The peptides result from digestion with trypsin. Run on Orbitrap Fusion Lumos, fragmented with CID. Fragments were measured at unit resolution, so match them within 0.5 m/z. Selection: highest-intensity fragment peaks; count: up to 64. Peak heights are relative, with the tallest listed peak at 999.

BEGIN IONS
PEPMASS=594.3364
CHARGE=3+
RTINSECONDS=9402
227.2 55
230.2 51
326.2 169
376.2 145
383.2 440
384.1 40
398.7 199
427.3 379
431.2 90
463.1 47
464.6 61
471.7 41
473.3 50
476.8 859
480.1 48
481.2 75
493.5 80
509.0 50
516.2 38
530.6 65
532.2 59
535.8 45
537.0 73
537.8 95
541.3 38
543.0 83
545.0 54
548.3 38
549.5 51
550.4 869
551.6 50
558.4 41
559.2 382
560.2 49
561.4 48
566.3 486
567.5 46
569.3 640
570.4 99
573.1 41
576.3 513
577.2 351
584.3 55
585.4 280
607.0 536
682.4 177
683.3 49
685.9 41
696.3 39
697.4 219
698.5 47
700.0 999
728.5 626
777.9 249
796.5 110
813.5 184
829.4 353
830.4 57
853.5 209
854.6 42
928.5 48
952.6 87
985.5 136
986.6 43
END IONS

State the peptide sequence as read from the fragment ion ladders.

The precursor is at m/z 594.3364, its charge is 3+, and its neutral mass is 1779.987 Da.

Take water plus a proton (19.018) as the start and read the y series from the C-terminus:
y2 227.2: +208.2 = a gap consistent with A + H
y3 326.2: +99.0 = V
y4 383.2: +57.0 = G
y5 569.3: +186.1 = W
y6 682.4: +113.1 = L/I
y7 829.4: +147.0 = F
y8 928.5: +99.1 = V
y9 985.5: +57.0 = G
Subtracting the last y ion from MH+: 795.5 = a gap, left open

From the N-terminus, the b series, with one proton (1.007) as its origin:
b 584.3: +583.3 = a gap, left open
b 697.4: +113.1 = L/I
b 796.5: +99.1 = V
b 853.5: +57.0 = G
b 952.6: +99.1 = V

From these steps alone: [gap 583.3]LVGVFLWGV[gap 208.2]. I and L are not distinguished.

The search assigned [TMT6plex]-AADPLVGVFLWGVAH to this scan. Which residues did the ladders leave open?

583.3 Da is [TMT6plex]-AADP, whose residues add up to 583.317.
208.2 Da is AH, whose residues add up to 208.096.
Whole peptide: calculated 1779.987 Da, measured 1779.987.

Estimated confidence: 99%
Peak identities:
| m/z | ion |
|---|---|
| 227.2 | y2 |
| 326.2 | y3 |
| 383.2 | y4 |
| 569.3 | y5 |
| 682.4 | y6 |
| 829.4 | y7 |
| 928.5 | y8 |
| 985.5 | y9 |
| 493.5 | y9 2+ |
| 543.0 | y10 2+ |
| 584.3 | b4 |
| 697.4 | b5 |
| 796.5 | b6 |
| 398.7 | b6 2+ |
| 853.5 | b7 |
| 427.3 | b7 2+ |
| 952.6 | b8 |
| 476.8 | b8 2+ |
| 550.4 | b9 2+ |
| 607.0 | b10 2+ |
| 700.0 | b11 2+ |
| 728.5 | b12 2+ |
| 777.9 | b13 2+ |
| 813.5 | b14 2+ |
| 566.3 | b4-H2O |
| 541.3 | b9-H2O 2+ |
| 384.1 | y4 M+1 |
| 567.5 | b4-H2O M+1 |
| 570.4 | y5 M+1 |
| 683.3 | y6 M+1 |
| 698.5 | b5 M+1 |
| 830.4 | y7 M+1 |
| 854.6 | b7 M+1 |
| 986.6 | y9 M+1 |